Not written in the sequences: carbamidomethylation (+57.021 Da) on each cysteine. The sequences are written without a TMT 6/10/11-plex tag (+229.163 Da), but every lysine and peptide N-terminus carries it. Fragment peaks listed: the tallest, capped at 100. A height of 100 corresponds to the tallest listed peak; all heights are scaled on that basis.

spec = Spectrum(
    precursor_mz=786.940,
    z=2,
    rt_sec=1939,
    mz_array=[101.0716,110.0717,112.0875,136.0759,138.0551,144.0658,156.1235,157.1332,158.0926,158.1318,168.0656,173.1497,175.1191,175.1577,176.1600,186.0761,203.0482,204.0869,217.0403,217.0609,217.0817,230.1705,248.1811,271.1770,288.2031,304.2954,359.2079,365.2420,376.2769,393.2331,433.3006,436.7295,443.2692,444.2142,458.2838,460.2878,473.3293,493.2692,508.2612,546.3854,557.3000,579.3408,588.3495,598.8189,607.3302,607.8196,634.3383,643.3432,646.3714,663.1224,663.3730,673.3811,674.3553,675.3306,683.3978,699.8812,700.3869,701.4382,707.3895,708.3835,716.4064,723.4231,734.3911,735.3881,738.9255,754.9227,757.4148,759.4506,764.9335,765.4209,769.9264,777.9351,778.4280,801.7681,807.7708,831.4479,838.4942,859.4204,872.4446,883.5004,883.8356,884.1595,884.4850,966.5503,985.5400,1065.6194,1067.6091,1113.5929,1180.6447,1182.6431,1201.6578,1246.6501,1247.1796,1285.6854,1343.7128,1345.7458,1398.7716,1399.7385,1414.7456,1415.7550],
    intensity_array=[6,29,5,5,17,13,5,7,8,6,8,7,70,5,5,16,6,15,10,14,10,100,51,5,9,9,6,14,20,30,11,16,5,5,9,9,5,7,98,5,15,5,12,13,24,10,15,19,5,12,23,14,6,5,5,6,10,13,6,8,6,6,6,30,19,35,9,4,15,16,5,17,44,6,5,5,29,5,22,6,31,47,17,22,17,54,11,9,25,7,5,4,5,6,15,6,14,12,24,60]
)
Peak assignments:
y1 +R	175.1191
y2 +L	288.2031
y4 +TA	460.2878
y5 +Q	588.3495
y6 +L	701.4382
y7 +H	838.4942
y8 +Q	966.5503
y9 +V	1065.6194
y10 +D	1180.6447
b1 +Y	393.2331
b2 +D	508.2612
b3 +V	607.3302
b4 +Q	735.3881
b5 +H	872.4446
b5^2	436.7295
b6 +L	985.5400
b6^2	493.2692
b7 +Q	1113.5929
b7^2	557.3000
b8^2 +T	607.8196
b9 +A	1285.6854
b9^2	643.3432
b10 +L	1398.7716
b10^2	699.8812
y1-17	158.0926
y2-17	271.1770
y4-17	443.2692
b8-18^2	598.8189
b9-18^2	634.3383
a1	365.2420
a3	579.3408
a4	707.3895
precursor-18^2	777.9351
precursor-17^2	778.4280
immonium Q	101.0716
immonium H	110.0717
immonium R-17	112.0875
immonium Y	136.0759
cleaved tag	230.1705
b10^2 M+1	700.3869
ID: YDVQHLQTALR (confident)
Modified residues: only the fixed ones; Formula: C67[13C]4H114N19[15N]O20; Calculated monoisotopic mass: 1571.8623 Da; Matched intensity: 54%; Backbone bonds with an ion: 10 of 10; Measured neutral mass: 1571.865 Da; Order not shown by the fragments: none

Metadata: Sample organism: Rattus norvegicus. Sample details: material: adenohypophysis; multiplexed conditions: negative control and GnRH (gonadorelin) treated. The digest was prepared with trypsin. How were the spectra acquired? On Q Exactive HF, using HCD.